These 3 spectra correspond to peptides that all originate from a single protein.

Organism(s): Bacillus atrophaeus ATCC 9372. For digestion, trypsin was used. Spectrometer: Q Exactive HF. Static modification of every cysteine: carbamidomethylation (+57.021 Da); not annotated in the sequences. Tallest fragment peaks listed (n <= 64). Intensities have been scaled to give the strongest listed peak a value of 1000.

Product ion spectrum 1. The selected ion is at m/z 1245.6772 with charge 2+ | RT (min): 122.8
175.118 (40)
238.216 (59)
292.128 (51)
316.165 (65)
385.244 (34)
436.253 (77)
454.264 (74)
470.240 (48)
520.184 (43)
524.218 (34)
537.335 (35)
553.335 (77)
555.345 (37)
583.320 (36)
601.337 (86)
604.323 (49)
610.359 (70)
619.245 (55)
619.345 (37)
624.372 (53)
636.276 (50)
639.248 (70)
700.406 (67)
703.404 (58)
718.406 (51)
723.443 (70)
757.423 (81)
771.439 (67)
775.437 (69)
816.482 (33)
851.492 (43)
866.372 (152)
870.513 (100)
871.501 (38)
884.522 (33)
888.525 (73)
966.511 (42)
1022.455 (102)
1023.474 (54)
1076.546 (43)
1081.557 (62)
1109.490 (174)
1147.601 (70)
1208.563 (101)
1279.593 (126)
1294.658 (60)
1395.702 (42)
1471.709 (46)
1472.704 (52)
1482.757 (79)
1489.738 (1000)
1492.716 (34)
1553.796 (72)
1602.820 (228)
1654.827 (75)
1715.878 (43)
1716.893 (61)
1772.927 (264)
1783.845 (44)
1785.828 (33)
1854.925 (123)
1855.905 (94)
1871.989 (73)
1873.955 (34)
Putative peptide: FSVLTAVGLLPIAVSGVNIDDMMK
Confidence: 99%
Annotation: 1489.738 = y14, 1772.927 = y17, 1602.820 = y15, 1109.490 = y10, 866.372 = y7, 1279.593 = y12, 1022.455 = y9, 1208.563 = y11, 870.513 = b9-H2O, 601.337 = b6-H2O, 757.423 = b8-H2O, 888.525 = b9, 1871.989 = y18, 639.248 = y5, 775.437 = b8, 700.406 = b7-H2O, 316.165 = b3-H2O, 1716.893 = y16 M+1, 1472.704 = y14-NH3, 718.406 = b7, 1471.709 = y14-H2O, 1715.878 = y16, 619.345 = b6, 524.218 = y4, 385.244 = internal VLTA

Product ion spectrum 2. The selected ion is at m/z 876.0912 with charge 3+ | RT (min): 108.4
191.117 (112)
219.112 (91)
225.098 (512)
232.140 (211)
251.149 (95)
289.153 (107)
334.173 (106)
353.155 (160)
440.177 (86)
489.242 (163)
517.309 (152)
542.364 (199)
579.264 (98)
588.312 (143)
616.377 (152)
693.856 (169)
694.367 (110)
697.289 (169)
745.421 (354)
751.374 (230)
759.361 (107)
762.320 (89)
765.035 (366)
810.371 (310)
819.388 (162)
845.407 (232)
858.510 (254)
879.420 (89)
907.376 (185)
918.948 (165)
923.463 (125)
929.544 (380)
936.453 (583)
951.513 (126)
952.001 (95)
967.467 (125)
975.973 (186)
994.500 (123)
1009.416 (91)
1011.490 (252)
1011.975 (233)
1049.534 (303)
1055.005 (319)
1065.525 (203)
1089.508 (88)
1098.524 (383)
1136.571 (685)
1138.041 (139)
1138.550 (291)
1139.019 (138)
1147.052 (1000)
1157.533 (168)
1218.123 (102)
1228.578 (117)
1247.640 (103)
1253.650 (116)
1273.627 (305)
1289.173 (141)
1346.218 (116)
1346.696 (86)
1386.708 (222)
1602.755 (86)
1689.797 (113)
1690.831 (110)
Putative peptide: GIYPSSANFSTDLHSLGQYVQEGR
Confidence: 99%
Annotation: 1147.052 = y21++, 1136.571 = y10, 936.453 = y8, 225.098 = internal HS, 1098.524 = y20++, 765.035 = y21+++, 1055.005 = y19++, 1273.627 = y11, 1049.534 = y9, 1138.550 = y21-NH3++, 1011.490 = y18++, 845.407 = y15++, 751.374 = y6, 1386.708 = y12, 232.140 = y2, 975.973 = y17++, 693.856 = y12++, 918.948 = y16++, 489.242 = y4, 819.388 = y22+++, 588.312 = y5, 1138.041 = y21-H2O++, 967.467 = y17-NH3++, 1228.578 = y22++, 1689.797 = y15, 1690.831 = b16, 334.173 = b3, 251.149 = internal LH, 879.420 = y7, 1089.508 = y20-H2O++, 1602.755 = y14

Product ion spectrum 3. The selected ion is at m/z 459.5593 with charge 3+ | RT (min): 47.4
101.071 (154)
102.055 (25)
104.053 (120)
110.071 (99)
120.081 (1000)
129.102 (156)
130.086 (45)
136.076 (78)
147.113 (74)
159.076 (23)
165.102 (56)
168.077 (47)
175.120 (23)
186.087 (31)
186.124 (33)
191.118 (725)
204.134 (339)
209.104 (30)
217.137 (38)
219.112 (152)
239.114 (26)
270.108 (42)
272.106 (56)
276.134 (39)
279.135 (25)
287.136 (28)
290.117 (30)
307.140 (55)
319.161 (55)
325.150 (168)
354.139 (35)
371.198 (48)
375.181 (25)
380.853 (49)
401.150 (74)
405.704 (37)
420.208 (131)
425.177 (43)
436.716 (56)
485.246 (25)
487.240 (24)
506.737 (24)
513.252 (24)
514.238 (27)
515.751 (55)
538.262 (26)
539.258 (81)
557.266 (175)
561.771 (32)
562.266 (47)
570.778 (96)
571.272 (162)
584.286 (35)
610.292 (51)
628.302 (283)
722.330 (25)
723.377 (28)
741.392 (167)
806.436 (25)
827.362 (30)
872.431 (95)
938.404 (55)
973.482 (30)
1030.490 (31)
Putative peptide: AFQGTMLAHTDGK
Confidence: 99%
Annotation: 120.081 = Imm-F, 191.118 = a2, 204.134 = y2, 628.302 = y6, 557.266 = y5, 741.392 = y7, 571.272 = y11-NH3++, 129.102 = y1-H2O, 101.071 = Imm-Q, 219.112 = b2, 420.208 = y4, 104.053 = Imm-M, 110.071 = Imm-H, 570.778 = y11-H2O++, 872.431 = y8, 539.258 = y5-H2O, 147.113 = y1, 436.716 = y8++, 272.106 = internal GTM-H2O, 515.751 = y10++, 319.161 = y3, 610.292 = y6-H2O, 371.198 = y7++, 130.086 = y1-NH3, 425.177 = internal AHTD, 276.134 = internal FQ, 354.139 = internal HTD, 186.124 = y2-H2O, 1030.490 = y10, 186.087 = internal QG, 209.104 = internal AH, 290.117 = internal GTM, 973.482 = y9, 723.377 = y7-H2O, 287.136 = internal QGT, 239.114 = internal HT, 279.135 = y5++, 487.240 = y9++, 159.076 = internal GT

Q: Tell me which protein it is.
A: Glucose-6-phosphate isomerase (pgi, A0ABM5M0D8).

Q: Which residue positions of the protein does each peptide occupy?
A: FSVLTAVGLLPIAVSGVNIDDMMK (208-231), GIYPSSANFSTDLHSLGQYVQEGR (298-321), AFQGTMLAHTDGK (365-377).

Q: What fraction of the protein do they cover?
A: Coverage by residue: 61 of 450 (14%).